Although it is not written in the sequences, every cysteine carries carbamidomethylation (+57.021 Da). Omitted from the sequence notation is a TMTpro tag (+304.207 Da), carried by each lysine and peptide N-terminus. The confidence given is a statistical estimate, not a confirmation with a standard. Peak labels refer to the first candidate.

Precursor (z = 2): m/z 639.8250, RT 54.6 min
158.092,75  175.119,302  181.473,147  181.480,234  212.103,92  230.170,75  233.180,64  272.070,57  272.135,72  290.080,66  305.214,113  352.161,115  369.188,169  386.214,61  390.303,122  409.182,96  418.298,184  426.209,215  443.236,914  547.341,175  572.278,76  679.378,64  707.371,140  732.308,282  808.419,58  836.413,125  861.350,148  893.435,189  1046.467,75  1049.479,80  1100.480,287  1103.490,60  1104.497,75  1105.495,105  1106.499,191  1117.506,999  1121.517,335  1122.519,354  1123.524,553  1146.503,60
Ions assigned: 175.119 y1 +R, 386.214 y3 +PN, 443.236 y4 +G, 572.278 y5 +E, 732.308 y6 +C, 861.350 y7 +E, 418.298 b1 +I, 547.341 b2 +E, 707.371 b3 +C, 836.413 b4 +E, 893.435 b5 +G, 158.092 y1-NH3, 272.135 y2-NH3, 369.188 y3-NH3, 426.209 y4-NH3, 390.303 a1, 679.378 a3, 808.419 a4, 212.103 int PN, 272.070 int EC-H2O, 290.080 int EC, 305.214 tag ion
Proposed sequence: IECEGPNR
Confidence: confident
PTMs: only the fixed ones
Precursor error: -0.3 ppm
Bond coverage: 6 of 7
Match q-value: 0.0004

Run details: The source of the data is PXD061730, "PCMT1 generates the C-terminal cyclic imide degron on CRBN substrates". Species in the dataset: Homo sapiens and Mus musculus. Recorded for this sample: run type: fraction series; material: hippocampus; tmt channels: wild type and Crbn knockout mice (4 each); fraction: 7. Digestion of the proteins employed trypsin. The peptide ions were fragmented by HCD; the mass spectrometer was Orbitrap Eclipse.